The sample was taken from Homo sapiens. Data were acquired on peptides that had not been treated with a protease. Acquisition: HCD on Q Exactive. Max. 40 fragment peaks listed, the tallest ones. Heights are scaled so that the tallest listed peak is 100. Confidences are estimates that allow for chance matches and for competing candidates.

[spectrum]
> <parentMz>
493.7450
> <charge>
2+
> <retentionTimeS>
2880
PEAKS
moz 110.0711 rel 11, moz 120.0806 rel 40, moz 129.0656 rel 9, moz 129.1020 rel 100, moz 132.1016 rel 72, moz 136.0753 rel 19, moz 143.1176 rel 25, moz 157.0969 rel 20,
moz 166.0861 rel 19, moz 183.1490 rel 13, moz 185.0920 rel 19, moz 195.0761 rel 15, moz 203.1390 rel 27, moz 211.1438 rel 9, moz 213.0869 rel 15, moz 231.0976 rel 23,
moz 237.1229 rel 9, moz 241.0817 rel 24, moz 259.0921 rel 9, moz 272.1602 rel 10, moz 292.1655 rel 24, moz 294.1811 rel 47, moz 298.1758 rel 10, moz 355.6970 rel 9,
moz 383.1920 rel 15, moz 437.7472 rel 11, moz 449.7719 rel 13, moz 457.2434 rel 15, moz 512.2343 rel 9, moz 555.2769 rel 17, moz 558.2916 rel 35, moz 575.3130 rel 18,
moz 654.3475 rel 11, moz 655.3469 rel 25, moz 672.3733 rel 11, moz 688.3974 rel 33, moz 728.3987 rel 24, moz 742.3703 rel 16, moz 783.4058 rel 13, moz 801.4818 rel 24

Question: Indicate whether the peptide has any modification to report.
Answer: The answer is no.

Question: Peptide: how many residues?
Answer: The peptide is 8 residues long.

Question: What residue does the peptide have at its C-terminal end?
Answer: Phenylalanine, F.

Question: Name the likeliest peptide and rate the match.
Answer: EEGLTYKF (confidence 99%)

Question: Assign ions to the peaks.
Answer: 166.0861 y1, 294.1811 y2, 457.2434 y3, 558.2916 y4, 728.3987 y6, 259.0921 b2, 654.3475 y5-NH3, 355.6970 y6-H2O++, 241.0817 b2-H2O, 512.2343 b5-H2O, 231.0976 a2, 272.1602 internal-GLT, 120.0806 immonium F, 136.0753 immonium Y

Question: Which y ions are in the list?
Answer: y1, y2, y3, y4 and y6.

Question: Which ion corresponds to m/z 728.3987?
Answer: Assignment for m/z 728.3987: y6, i.e. the last 6 residues (GLTYKF), charge 1+.

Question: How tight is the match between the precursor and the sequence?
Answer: Using the theoretical m/z of 493.7451, one obtains an error of -0.2 ppm.